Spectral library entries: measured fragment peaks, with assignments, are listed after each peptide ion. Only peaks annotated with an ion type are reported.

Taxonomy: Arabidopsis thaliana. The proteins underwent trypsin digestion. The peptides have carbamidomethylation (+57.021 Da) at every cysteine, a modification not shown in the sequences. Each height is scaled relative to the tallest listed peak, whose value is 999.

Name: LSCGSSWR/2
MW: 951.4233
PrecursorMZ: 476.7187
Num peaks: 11
173.13 177 a2
175.12 157 y1
201.12 139 b2
248.07 72 SC internal
305.09 70 SCG internal
376.66 167 y6^2+
518.24 133 y4-NH3
535.26 167 y4
592.28 860 y5
752.31 658 y6
839.35 999 y7
Est. probability: 0.99

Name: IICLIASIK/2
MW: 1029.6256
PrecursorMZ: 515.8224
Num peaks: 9
147.11 195 y1
199.18 484 a2
387.21 127 b3
418.27 268 y4
459.28 248 y8^2+
500.29 361 b4
531.35 248 y5
804.46 999 y7
917.55 577 y8
Est. probability: 0.95

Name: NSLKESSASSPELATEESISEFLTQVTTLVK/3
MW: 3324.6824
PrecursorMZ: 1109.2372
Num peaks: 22
147.11 113 y1
227.10 78 PE internal
246.18 154 y2
315.16 60 b3
340.19 72 PEL internal
359.27 64 y3
460.31 235 y4
561.36 138 y5
572.30 64 b5
659.33 82 b6
660.43 90 y6
665.83 125 b13^2+
788.50 119 y7
889.53 373 y8
991.47 312 b10
1002.62 268 y9
1103.57 89 parent-NH3^3+
1149.68 295 y10
1278.74 206 y11
1330.66 113 b13
1365.75 999 y12
1401.69 268 b14
Est. probability: 0.99